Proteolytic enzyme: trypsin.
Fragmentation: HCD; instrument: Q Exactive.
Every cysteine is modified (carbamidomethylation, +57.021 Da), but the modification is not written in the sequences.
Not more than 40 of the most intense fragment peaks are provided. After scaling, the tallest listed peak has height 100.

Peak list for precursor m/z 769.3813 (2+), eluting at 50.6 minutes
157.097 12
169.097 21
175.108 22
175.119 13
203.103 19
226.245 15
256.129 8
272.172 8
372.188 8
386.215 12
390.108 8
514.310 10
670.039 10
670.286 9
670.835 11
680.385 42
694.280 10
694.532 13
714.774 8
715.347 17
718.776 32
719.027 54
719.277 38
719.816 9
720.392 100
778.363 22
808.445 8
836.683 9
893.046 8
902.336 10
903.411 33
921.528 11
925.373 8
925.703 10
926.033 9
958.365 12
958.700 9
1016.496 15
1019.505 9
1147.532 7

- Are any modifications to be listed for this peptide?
  Yes. To be listed: phosphorylation on S9.

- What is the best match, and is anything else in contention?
  GVNTFLQPS[Phospho]PNRK
Assignment confidence: almost certain, 99%

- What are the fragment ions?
  514.31 y4
778.36 y6
1019.51 y8
157.10 b2
372.19 b4
680.39 y6-H3PO4
808.45 y7-H3PO4
921.53 y8-H3PO4
720.39 precursor-H3PO4++

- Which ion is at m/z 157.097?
  m/z 157.097 is identified as b2, representing the first 2 residues (GV), charge 1+.

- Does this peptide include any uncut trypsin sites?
  Missed cleavage count: 1; located after R12.